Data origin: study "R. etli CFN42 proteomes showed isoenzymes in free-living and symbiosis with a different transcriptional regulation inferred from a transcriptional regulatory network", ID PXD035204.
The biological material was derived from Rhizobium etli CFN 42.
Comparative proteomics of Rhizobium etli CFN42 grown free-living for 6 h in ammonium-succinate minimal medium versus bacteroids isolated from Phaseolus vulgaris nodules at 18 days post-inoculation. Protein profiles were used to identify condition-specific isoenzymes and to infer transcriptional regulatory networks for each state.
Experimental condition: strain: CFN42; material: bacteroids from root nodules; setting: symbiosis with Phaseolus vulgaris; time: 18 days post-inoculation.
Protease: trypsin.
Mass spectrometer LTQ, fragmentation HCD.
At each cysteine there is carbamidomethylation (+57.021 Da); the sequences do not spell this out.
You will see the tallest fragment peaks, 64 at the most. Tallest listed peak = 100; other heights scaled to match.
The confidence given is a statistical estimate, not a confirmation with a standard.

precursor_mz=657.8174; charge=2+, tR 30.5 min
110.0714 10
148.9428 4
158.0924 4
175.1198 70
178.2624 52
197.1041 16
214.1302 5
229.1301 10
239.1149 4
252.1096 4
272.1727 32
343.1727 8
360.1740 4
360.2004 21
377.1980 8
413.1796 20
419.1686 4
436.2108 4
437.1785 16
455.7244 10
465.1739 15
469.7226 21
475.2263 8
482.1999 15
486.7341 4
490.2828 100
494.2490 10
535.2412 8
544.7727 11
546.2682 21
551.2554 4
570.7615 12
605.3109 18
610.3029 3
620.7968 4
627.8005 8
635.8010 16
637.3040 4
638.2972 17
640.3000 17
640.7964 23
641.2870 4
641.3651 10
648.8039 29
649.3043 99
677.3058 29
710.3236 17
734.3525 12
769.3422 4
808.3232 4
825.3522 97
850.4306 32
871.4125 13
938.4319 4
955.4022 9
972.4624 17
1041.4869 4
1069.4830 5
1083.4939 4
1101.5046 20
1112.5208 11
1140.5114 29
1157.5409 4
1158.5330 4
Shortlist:
- GRETHEDIMAR, probability 99%
Molecular formula: C52H87N19O19S
Monoisotopic mass: 1313.6146 Da
Mass error: +4.3 ppm
Explained intensity: 61%
Backbone bonds with an ion: 9 of 10
Residues the ladder does not order: G1-R2
Annotated peaks:
110.0714 10 imm. H
148.9428 4 unknown
158.0924 4 y1-NH3
175.1198 70 y1
178.2624 52 unknown
197.1041 16 b2-NH3
214.1302 5 b2
229.1301 10 y2-NH3
239.1149 4 internal TH
252.1096 4 unknown
272.1727 32 unknown
343.1727 8 b3
360.1740 4 y3-NH3
360.2004 21 unknown
377.1980 8 y3
413.1796 20 b7++
419.1686 4 unknown
436.2108 4 y7++
437.1785 16 unknown
455.7244 10 unknown
465.1739 15 unknown
469.7226 21 b8++
475.2263 8 unknown
482.1999 15 unknown
486.7341 4 y8++
490.2828 100 y4
494.2490 10 unknown
535.2412 8 b9++
544.7727 11 unknown
546.2682 21 unknown
551.2554 4 y9++
570.7615 12 b10++
605.3109 18 y5
610.3029 3 unknown
620.7968 4 y10-NH3++
627.8005 8 unknown
635.8010 16 unknown
637.3040 4 unknown
638.2972 17 unknown
640.3000 17 unknown
640.7964 23 unknown
641.2870 4 unknown
641.3651 10 unknown
648.8039 29 unknown
649.3043 99 parent-NH3++
677.3058 29 unknown
710.3236 17 b6
734.3525 12 y6
769.3422 4 unknown
808.3232 4 b7-NH3
825.3522 97 b7
850.4306 32 unknown
871.4125 13 y7
938.4319 4 b8
955.4022 9 unknown
972.4624 17 y8
1041.4869 4 a9
1069.4830 5 b9
1083.4939 4 y9-H2O
1101.5046 20 y9
1112.5208 11 a10
1140.5114 29 b10
1157.5409 4 unknown
1158.5330 4 unknown